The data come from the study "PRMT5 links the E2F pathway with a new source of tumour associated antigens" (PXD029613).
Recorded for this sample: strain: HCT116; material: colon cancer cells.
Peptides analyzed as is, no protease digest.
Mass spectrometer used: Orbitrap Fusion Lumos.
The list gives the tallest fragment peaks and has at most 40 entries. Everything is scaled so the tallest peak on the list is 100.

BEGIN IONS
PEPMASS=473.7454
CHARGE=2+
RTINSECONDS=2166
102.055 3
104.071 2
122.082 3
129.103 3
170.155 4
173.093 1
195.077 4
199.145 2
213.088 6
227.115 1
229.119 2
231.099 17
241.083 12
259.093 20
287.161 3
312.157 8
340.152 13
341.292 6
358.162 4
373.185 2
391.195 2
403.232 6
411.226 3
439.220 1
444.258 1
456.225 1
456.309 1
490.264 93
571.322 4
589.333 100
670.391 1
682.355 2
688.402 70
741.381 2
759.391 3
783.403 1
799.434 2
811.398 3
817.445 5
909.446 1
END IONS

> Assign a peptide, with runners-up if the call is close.
EEVVSREV
Probability: 99%

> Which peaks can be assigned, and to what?
- y3, 403.23
- y4, 490.26
- y5, 589.33
- y6, 688.40
- y7, 817.45
- b2, 259.09
- b3, 358.16
- y2-H2O, 229.12
- y5-H2O, 571.32
- y6-H2O, 670.39
- y7-H2O, 799.43
- b2-H2O, 241.08
- b3-H2O, 340.15
- b4-H2O, 439.22
- b6-H2O, 682.36
- b7-H2O, 811.40
- a1, 102.06
- a2, 231.10
- VV internal, 199.15
- SRE internal, 373.19